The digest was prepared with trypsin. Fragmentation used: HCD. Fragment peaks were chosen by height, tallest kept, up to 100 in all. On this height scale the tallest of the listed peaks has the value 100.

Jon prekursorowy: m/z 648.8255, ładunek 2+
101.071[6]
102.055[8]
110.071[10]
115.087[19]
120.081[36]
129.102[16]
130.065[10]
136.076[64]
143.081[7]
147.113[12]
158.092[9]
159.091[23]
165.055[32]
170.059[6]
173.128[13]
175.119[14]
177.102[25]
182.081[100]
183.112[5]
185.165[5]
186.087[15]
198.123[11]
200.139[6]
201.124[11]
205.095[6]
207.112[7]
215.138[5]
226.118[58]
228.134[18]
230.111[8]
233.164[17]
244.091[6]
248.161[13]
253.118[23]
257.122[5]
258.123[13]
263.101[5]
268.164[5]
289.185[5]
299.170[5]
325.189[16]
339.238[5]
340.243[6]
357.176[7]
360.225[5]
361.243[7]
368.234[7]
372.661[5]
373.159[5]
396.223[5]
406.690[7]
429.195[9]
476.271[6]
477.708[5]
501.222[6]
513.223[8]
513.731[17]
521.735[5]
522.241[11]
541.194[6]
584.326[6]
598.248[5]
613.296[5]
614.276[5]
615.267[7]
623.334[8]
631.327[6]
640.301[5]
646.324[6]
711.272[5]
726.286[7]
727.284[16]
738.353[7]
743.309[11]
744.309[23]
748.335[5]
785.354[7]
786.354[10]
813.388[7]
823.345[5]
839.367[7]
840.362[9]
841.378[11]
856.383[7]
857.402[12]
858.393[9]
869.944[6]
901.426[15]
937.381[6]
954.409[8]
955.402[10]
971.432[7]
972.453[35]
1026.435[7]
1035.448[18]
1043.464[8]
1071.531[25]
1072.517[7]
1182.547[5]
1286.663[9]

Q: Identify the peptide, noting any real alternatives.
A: PQVAYDFDLTK
Posterior probability: 0.99
Other possibilities: none close

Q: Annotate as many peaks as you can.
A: {"y1": 147.113, "y2": 248.161, "y3": 361.243, "y4": 476.271, "y5": 623.334, "y6": 738.353, "y7": 901.426, "y8": 972.453, "y9": 1071.531, "b2": 226.118, "b3": 325.189, "b4": 396.223, "y1-H2O": 129.102, "y10-NH3": 1182.547, "a2": 198.123, "p-NH3^2": 640.301, "int QVA": 299.170, "int YDFD": 541.194, "imm(Q)": 101.071, "imm(F)": 120.081, "imm(Y)": 136.076}